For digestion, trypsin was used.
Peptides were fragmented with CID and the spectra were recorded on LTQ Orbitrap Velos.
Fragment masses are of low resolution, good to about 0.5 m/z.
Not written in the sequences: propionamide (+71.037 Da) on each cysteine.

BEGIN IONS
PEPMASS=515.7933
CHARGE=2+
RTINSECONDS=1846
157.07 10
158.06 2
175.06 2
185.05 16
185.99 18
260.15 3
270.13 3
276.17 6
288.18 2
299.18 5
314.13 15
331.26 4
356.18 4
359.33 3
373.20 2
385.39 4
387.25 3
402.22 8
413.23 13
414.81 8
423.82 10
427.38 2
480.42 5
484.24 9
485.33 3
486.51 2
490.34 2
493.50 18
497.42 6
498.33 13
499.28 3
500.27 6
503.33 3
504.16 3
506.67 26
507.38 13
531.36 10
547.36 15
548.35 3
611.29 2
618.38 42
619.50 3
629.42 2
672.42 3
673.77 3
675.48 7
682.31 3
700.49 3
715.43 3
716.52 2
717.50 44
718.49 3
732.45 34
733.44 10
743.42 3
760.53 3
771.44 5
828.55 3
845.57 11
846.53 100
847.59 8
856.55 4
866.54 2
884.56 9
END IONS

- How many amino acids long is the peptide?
  Number of residues: 10.

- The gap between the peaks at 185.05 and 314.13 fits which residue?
  The residue mass of glutamate (E) is 129.04, which matches the gap of 129.08.

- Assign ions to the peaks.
  260.15 = y2, 331.26 = y3, 402.22 = y4, 531.36 = y5, 618.38 = y6, 717.50 = y7, 846.53 = y8, 423.82 = y8^2, 185.05 = b2, 314.13 = b3, 413.23 = b4, 500.27 = b5, 629.42 = b6, 771.44 = b8, 884.56 = b9, 828.55 = y8-18, 611.29 = b6-18, 682.31 = b7-18, 866.54 = b9-18, 157.07 = a2, 506.67 = p-18^2, 619.50 = y6+i, 718.49 = y7+i, 847.59 = y8+i

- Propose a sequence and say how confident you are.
  AIEVSEAAIK
Reliability: 99%
Also possible: nothing close

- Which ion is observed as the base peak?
  The identity of the m/z 846.53 peak is y8: the last 8 residues (EVSEAAIK), charge 1+.

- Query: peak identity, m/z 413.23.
  Assignment for m/z 413.23: b4, i.e. the first 4 residues (AIEV), charge 1+.